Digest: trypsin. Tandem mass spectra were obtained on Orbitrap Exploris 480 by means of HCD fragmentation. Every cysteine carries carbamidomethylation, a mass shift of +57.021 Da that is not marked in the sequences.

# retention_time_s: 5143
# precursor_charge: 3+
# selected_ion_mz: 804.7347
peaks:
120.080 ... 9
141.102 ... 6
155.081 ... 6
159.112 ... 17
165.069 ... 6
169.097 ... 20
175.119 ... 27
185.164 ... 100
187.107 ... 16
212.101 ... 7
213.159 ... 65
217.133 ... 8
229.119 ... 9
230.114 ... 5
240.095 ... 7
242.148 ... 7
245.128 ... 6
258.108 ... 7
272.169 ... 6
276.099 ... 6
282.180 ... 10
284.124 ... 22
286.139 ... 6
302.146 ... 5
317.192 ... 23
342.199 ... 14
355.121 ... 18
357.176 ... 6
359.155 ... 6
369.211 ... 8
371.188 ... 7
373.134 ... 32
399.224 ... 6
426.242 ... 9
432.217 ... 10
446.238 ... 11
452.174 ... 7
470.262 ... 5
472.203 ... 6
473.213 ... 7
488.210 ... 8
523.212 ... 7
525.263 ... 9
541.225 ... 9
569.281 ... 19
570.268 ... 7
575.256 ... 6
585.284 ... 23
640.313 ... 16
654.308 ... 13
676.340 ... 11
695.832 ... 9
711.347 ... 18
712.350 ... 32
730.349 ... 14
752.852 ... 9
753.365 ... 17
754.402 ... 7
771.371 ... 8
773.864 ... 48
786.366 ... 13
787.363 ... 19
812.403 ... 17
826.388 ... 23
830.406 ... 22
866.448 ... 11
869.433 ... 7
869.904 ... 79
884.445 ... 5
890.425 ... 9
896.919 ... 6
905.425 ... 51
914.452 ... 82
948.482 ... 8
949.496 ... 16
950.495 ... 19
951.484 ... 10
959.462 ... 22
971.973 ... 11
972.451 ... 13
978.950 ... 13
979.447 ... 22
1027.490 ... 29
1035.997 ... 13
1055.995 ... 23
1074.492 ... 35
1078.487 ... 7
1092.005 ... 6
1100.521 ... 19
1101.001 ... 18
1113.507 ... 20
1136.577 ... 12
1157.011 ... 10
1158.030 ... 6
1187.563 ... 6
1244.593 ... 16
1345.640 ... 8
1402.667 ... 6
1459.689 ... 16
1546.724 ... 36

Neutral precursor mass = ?
First m/z − 1.00728, then × 3: 2411.182 Da.

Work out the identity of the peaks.
immonium F 120.080
PA-28 internal 141.102
PA internal 169.097
y1 175.119
a2 185.164
b2 213.159
VE internal 229.119
EGA-18 internal 240.095
EGA internal 258.108
PAI internal 282.180
ADP internal 284.124
VEG internal 286.139
y3 317.192
b3 342.199
VEGA internal 357.176
PAIS internal 369.211
EGAD internal 373.134
b4 399.224
y4 432.217
b5 470.262
y5 569.281
b6 585.284
y6 640.313
y7 711.347
y15^2 730.349
b8 753.365
y16^2 773.864
y8 812.403
y17^2 830.406
b9 866.448
y19^2 914.452
y9 959.462
y20^2 971.973
y22-17^2 1027.490
y22^2 1035.997
y10 1074.492
y23-17^2 1092.005
y23^2 1100.521
y11 1187.563
y12 1244.593
y13 1345.640
y14 1402.667
y15 1459.689
y16 1546.724

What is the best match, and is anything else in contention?
1. IVEGADPAISGGTGIDFTAAHDAAR 0.99

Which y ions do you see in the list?
y1, y3, y4, y5, y6, y7, y8, y9, y10, y11, y12, y13, y14, y15, y16, y17, y19, y20, y22 and y23.

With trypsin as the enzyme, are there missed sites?
Zero.

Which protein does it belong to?
Uncharacterized protein (pRL100147, Q1M805, Rhizobium johnstonii), residues 92 to 116.